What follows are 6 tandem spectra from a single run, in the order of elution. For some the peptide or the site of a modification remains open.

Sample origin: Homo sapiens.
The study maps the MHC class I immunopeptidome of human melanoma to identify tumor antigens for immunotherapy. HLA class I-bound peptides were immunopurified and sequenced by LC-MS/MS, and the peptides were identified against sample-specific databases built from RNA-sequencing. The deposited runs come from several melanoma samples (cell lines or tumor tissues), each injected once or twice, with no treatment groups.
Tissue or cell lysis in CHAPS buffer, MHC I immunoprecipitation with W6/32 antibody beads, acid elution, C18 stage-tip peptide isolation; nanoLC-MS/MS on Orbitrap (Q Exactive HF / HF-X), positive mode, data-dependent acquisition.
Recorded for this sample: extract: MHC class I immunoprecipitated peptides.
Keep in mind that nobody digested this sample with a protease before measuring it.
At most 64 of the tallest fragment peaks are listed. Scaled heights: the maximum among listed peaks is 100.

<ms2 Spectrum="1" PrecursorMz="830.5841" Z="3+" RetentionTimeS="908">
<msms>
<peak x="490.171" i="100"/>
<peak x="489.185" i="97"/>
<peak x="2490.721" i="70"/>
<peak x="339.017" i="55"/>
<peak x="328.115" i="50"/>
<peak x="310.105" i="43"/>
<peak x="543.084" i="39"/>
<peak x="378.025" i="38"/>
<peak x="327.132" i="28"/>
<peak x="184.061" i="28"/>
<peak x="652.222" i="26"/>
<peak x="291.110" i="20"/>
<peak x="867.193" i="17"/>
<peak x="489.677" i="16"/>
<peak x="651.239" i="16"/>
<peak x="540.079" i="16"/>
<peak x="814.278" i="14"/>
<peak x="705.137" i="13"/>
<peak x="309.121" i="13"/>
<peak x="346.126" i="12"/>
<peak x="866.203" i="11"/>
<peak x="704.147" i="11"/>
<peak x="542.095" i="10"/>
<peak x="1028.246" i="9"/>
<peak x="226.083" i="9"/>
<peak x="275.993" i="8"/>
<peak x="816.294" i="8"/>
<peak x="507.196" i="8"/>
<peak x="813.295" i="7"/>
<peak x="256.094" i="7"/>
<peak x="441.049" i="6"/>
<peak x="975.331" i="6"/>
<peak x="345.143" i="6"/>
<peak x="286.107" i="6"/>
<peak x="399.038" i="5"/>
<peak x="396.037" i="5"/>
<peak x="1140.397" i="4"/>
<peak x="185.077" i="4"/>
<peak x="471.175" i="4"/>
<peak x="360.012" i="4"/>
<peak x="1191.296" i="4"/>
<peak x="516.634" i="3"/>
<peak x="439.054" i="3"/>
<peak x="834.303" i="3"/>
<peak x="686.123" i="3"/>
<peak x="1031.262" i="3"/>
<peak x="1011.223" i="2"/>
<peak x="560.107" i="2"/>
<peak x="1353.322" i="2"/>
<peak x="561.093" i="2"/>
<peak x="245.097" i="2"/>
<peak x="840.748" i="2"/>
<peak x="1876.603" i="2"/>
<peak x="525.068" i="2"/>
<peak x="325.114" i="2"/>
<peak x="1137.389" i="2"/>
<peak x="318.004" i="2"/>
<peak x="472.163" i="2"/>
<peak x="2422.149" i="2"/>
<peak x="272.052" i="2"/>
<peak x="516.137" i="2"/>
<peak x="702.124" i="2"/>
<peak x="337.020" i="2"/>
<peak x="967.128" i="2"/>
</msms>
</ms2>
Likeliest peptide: unassigned
Observed mass: 2488.730 Da

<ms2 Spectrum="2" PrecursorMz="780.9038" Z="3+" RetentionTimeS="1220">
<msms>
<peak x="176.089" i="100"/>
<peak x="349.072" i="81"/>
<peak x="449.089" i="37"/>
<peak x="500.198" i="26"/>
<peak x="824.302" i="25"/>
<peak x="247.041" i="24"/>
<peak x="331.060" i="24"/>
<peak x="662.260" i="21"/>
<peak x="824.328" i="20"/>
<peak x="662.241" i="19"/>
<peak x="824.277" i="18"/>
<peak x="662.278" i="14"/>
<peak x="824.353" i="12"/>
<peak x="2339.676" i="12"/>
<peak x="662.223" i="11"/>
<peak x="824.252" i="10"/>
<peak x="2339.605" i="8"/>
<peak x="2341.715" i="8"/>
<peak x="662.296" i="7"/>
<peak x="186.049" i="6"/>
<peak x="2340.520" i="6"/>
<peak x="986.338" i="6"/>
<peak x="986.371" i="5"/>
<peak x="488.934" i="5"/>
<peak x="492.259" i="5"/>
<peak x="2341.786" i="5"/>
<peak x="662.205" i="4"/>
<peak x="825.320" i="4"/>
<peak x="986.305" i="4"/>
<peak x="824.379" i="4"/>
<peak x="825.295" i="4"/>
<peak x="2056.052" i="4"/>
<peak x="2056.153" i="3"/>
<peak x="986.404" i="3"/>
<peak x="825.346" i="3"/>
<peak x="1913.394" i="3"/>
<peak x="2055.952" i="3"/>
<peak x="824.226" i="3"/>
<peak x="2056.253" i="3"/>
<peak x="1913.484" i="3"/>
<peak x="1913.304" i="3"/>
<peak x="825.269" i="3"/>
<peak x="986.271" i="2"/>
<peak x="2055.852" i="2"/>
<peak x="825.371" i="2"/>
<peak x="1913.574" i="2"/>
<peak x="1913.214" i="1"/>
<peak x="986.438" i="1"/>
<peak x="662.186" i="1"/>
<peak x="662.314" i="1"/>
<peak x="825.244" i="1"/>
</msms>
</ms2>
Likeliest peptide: none found
Observed mass: 2339.690 Da

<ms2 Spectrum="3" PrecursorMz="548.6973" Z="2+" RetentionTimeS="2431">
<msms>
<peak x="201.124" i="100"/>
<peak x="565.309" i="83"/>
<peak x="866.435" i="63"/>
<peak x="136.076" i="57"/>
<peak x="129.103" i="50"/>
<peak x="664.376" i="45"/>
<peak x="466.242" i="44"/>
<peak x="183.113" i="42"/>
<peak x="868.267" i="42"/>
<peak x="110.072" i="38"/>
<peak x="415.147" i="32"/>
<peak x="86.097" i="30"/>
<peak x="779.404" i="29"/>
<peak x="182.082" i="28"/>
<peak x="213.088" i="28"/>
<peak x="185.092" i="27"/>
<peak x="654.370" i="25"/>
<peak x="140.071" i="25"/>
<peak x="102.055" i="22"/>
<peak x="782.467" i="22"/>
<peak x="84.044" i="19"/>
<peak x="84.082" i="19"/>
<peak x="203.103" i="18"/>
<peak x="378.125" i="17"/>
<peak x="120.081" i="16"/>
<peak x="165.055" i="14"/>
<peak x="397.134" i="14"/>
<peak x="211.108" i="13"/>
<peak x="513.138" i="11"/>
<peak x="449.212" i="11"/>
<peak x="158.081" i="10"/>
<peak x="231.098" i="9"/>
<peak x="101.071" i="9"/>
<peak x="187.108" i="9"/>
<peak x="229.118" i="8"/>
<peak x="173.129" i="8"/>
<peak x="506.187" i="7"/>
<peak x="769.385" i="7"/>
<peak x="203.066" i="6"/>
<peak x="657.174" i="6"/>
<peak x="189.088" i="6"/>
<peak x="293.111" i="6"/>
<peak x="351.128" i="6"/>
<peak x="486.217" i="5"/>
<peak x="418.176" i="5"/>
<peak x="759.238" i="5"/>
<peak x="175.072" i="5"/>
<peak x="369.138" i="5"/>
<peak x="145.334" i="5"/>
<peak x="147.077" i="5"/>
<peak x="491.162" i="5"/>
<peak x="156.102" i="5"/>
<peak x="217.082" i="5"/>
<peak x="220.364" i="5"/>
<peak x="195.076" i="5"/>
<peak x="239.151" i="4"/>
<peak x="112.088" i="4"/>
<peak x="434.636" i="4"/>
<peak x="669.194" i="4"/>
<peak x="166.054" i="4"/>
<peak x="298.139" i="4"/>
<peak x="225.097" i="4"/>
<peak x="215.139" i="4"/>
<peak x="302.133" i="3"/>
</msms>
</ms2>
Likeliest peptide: unassigned
Observed mass: 1095.380 Da

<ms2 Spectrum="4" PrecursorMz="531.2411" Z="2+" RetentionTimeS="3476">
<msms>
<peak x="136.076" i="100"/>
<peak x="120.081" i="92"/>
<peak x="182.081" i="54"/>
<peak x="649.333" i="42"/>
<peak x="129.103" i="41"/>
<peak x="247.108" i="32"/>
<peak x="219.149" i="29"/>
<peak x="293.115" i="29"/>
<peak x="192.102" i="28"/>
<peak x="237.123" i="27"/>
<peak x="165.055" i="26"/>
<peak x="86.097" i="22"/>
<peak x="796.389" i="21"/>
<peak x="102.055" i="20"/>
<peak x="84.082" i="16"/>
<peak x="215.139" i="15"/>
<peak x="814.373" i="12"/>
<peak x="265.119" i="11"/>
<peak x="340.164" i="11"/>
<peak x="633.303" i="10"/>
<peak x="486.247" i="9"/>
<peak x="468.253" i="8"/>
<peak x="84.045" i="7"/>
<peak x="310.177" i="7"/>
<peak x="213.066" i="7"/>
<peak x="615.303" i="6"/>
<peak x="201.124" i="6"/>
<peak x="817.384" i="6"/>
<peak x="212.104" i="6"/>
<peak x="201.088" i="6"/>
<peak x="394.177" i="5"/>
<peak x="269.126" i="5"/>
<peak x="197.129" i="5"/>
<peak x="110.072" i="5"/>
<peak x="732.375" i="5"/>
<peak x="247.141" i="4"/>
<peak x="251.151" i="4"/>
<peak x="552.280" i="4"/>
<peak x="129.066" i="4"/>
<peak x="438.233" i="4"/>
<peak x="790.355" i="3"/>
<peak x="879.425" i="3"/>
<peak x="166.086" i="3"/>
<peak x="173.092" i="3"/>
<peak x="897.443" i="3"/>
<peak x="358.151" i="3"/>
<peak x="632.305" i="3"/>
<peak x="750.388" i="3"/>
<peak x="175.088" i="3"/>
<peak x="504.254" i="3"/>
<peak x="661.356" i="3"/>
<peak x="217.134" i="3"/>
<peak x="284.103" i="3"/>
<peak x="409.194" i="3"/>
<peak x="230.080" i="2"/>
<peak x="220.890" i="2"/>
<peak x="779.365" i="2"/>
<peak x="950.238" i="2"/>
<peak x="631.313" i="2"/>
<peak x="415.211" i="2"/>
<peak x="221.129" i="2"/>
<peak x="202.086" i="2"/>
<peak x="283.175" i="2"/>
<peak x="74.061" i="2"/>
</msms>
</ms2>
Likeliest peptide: not identified
Observed mass: 1060.468 Da

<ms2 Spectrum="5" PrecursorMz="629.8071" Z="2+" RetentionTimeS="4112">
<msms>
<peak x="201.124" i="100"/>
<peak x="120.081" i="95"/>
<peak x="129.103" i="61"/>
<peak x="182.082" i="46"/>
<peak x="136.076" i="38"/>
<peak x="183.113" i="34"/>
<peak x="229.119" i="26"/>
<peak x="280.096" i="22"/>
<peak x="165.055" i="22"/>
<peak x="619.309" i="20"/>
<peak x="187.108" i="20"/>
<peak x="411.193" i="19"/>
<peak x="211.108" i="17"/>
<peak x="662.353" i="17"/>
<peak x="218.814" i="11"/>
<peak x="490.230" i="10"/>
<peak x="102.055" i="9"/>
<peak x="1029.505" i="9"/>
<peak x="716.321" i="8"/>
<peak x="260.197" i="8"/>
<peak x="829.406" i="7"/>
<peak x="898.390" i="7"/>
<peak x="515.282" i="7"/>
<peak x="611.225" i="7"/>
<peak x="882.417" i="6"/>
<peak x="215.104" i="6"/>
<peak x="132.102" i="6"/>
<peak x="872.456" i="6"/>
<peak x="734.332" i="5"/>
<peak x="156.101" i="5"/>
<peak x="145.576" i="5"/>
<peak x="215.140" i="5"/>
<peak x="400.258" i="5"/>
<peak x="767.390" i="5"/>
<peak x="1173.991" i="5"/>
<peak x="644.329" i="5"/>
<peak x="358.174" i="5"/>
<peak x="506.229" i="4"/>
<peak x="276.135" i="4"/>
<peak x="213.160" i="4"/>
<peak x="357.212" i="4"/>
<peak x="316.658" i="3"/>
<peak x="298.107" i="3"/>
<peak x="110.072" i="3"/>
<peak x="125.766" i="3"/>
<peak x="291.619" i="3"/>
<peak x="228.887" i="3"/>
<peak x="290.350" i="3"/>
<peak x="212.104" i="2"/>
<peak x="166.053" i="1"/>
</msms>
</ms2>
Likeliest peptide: none found
Observed mass: 1257.600 Da

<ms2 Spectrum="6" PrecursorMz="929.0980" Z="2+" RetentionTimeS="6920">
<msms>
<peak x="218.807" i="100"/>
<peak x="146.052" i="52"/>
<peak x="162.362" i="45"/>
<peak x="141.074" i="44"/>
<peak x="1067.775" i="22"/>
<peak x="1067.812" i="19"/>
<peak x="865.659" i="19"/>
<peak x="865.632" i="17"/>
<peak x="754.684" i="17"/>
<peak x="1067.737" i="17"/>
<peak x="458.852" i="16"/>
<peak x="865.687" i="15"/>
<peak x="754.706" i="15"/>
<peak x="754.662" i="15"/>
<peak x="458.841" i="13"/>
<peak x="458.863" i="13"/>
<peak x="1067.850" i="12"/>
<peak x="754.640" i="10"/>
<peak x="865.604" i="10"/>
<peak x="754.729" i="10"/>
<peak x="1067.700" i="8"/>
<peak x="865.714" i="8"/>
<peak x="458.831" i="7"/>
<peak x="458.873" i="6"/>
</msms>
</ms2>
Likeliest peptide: unassigned
Observed mass: 1856.181 Da